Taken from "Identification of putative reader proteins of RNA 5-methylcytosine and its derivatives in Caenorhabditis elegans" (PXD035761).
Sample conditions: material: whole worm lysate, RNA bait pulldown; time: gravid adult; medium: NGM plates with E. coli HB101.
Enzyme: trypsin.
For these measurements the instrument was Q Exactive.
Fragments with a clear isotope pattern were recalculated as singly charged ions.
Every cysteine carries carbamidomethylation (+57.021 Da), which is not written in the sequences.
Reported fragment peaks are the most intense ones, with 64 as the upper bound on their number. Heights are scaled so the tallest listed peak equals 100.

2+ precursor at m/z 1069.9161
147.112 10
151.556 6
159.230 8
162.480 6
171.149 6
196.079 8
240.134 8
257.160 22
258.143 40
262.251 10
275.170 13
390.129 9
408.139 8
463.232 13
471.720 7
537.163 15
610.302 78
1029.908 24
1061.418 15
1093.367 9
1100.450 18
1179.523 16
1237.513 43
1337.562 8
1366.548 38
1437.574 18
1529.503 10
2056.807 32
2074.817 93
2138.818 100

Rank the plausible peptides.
{"EYDM[Oxidation]FAEHTCNDFGMQK": 0.99}

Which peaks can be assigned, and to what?
147.112 -> y1 +K, 275.170 -> y2 +Q, 463.232 -> y4 +GM, 610.302 -> y5 +F, 1100.450 -> y9, 1237.513 -> y10 +H, 1366.548 -> y11 +E, 1437.574 -> y12 +A, 408.139 -> b3 +EYD, 257.160 -> y2-H2O, 258.143 -> y2-NH3, 390.129 -> b3-H2O, 537.163 -> b4-H2O, 2138.818 -> precursor

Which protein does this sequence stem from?
Propionyl-CoA carboxylase beta chain, mitochondrial (pccb-1, Q20676), residues 79 to 95.